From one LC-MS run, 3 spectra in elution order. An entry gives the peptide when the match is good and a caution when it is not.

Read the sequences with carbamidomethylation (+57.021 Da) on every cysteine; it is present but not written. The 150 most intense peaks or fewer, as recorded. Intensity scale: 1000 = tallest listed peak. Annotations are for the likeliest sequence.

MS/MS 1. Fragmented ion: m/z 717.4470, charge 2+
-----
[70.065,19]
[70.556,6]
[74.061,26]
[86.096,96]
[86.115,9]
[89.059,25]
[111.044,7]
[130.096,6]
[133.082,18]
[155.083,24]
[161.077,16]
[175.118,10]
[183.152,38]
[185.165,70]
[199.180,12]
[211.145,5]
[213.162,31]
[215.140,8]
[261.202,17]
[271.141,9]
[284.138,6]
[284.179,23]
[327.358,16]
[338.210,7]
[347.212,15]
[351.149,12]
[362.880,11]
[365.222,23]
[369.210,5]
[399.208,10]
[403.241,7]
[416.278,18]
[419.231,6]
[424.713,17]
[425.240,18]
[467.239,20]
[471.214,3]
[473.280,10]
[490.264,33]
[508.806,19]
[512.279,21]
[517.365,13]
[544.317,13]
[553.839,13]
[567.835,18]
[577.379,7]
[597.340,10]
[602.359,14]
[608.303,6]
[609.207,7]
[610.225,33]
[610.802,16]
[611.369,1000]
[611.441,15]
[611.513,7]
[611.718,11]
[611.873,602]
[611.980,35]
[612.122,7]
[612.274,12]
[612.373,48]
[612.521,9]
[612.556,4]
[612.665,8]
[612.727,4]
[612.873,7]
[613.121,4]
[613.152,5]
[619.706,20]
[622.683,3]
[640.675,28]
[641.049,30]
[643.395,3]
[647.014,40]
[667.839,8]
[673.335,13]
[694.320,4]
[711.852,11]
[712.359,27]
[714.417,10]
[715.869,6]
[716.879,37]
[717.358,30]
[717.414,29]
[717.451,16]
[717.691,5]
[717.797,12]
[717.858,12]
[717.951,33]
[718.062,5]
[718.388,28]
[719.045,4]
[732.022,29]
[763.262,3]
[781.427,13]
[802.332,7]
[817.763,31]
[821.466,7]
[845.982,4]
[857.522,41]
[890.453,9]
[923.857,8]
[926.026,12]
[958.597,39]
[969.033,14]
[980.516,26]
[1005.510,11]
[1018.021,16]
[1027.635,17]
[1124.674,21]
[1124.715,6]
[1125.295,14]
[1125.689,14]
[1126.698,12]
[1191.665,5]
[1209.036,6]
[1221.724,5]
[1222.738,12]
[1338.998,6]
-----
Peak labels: imm(P) (70.065), imm(T) (74.061), imm(L/I) (86.096), int(PG) (155.083), y_1 (175.118), a_2 (185.165), int(IP) (211.145), b_2 (213.162), int(IT) (215.140), int(AQA) (271.141), int(IPPG) (365.222), y_4 (473.280), y_5 (544.317), y_11-H2O²⁺ (553.839), b_6 (577.379), y_12-H2O²⁺ (602.359), y_12²⁺ (611.369), y_6 (643.395), parent²⁺ (717.451), y_8 (857.522), y_10 (1027.635), y_11 (1124.674), y_12 (1221.724)
Suggested sequence: VIPPGITIVAQAVR
How sure: 75%
Competing matches: other (25%)

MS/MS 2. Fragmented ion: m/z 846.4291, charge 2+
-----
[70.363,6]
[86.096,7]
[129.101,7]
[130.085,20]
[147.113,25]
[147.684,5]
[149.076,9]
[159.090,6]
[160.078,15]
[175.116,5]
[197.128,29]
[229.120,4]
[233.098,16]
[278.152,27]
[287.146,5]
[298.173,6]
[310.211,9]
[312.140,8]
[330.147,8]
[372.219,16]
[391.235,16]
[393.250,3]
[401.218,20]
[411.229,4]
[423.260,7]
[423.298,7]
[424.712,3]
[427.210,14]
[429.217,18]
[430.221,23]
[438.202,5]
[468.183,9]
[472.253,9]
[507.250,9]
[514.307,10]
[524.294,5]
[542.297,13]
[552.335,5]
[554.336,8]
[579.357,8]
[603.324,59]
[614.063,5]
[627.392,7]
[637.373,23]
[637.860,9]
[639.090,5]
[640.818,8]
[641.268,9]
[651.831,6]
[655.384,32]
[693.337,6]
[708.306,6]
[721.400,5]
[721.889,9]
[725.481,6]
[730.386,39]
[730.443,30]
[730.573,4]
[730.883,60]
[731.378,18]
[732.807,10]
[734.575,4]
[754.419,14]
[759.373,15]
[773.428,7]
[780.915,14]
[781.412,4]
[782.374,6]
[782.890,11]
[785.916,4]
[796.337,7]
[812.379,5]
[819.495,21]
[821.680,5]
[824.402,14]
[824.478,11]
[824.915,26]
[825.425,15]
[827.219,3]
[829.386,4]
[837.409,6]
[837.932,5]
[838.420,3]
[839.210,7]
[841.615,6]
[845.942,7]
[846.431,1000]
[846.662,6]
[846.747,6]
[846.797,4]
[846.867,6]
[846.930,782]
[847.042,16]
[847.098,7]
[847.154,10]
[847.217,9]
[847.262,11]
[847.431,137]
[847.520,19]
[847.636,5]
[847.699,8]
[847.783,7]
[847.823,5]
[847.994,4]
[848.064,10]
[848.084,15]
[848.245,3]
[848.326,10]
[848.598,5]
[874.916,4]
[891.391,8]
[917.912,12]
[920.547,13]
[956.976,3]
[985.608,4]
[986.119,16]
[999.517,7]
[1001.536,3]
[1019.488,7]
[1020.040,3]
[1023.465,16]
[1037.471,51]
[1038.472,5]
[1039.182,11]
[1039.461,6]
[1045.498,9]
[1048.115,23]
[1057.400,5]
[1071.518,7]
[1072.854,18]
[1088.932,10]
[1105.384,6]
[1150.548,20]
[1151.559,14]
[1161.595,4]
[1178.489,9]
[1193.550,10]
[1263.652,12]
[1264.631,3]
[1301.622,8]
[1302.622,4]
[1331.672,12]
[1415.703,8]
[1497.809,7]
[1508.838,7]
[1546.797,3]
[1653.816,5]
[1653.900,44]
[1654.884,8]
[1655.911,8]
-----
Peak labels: imm(L/I) (86.096), y_1-NH3 (130.085), y_1 (147.113), b_2 (233.098), y_2 (278.152), int(PVL) (310.211), b_3-H2O (312.140), b_3 (330.147), y_3 (391.235), int(PVLL) (423.298), b_4 (429.217), a_5 (514.307), b_5-H2O (524.294), b_5 (542.297), y_5 (603.324), a_6 (627.392), b_6-H2O (637.373), b_6 (655.384), y_13²⁺ (730.386), y_13²⁺ iso1 (730.883), y_7 (773.428), y_14²⁺ (780.915), y_14²⁺ iso1 (781.412), parent-H2O²⁺ (837.409), parent²⁺ (846.431), y_9 (1037.471), y_9 iso1 (1038.472), b_10-H2O (1071.518), y_10 (1150.548), y_10 iso1 (1151.559), y_11 (1263.652), b_12 (1301.622), b_12 iso1 (1302.622)
Suggested sequence: MTPVLLPEAVPDIMK plus a calcium ion in place of two protons (+37.947 Da), site not determined
How sure: 90%

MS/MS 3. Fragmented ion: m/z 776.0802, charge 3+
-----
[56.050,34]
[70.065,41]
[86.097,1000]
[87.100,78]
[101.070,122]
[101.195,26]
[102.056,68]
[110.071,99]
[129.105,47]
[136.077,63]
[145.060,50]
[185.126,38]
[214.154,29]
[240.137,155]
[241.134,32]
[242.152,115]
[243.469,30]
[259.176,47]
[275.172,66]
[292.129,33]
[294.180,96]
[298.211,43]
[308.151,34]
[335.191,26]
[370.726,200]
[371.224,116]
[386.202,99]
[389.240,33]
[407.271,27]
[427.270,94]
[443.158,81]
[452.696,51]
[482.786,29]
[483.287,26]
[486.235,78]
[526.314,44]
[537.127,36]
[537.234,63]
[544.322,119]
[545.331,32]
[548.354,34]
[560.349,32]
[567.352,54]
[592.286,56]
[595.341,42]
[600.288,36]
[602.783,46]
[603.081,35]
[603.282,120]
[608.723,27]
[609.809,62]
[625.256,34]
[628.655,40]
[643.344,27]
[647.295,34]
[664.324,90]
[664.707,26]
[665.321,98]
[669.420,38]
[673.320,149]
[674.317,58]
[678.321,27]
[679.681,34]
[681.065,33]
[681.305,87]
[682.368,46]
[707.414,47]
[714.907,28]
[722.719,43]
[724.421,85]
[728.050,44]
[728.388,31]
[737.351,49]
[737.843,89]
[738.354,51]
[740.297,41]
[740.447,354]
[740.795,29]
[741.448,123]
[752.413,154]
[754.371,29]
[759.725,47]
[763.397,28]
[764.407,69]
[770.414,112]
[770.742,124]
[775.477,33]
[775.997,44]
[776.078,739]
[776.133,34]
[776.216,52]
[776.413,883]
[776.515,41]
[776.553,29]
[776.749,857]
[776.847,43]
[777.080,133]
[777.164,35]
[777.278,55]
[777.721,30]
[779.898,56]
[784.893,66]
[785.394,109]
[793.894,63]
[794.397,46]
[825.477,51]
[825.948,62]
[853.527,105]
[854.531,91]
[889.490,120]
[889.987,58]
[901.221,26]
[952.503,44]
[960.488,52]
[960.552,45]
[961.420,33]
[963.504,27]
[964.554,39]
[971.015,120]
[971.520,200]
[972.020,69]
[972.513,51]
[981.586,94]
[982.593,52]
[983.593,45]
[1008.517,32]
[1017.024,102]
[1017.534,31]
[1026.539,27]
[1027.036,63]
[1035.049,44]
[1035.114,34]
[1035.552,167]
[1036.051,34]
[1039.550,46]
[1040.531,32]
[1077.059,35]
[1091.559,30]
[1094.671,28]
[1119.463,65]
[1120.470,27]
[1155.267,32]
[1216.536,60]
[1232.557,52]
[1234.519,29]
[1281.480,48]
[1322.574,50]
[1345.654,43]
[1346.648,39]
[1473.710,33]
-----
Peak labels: imm(P) (70.065), imm(L/I) (86.097), imm(L/I) iso1 (87.100), imm(Q) (101.070), imm(H) (110.071), imm(Y) (136.077), b_2 (145.060), int(LQ-CO) (214.154), b_3-H2O (240.137), int(LQ) (242.152), int(QY) (292.129), y_2 (294.180), y_6²⁺ (370.726), y_6²⁺ iso1 (371.224), b_4 (386.202), y_3 (407.271), y_7²⁺ (427.270), y_8-NH3²⁺ (482.786), y_8-NH3²⁺ iso1 (483.287), y_4-H2O (526.314), y_4 (544.322), y_12-NH3²⁺ (714.907), y_6 (740.447), y_6 iso1 (741.448), parent-NH3³⁺ (770.414), parent-NH3³⁺ iso1 (770.742), parent³⁺ (776.078), parent³⁺ iso1 (776.413), parent³⁺ iso2 (776.749), parent³⁺ iso3 (777.080), y_7 (853.527), y_7 iso1 (854.531), y_15²⁺ (889.490), y_15²⁺ iso1 (889.987), b_17²⁺ (960.488), y_8-NH3 (964.554), y_16²⁺ (971.015), y_16²⁺ iso1 (971.520), y_16²⁺ iso2 (972.020), y_8 (981.586), y_8 iso1 (982.593), y_8 iso2 (983.593), b_18-NH3²⁺ (1008.517), b_18²⁺ (1017.024), b_18²⁺ iso1 (1017.534), y_17-NH3²⁺ (1026.539), y_17-NH3²⁺ iso1 (1027.036), y_17²⁺ (1035.049), y_9 (1094.671), b_10 (1119.463), b_10 iso1 (1120.470), b_11 (1232.557), b_12 (1345.654), b_12 iso1 (1346.648), b_13 (1473.710)
Suggested sequence: GSLQYQFGSELLQLPVHLFK and a sodium ion in place of a proton (+21.982 Da), position not fixed by the fragments
How sure: 90%

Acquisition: The enzyme used for digestion was trypsin. Spectra were acquired by CID fragmentation.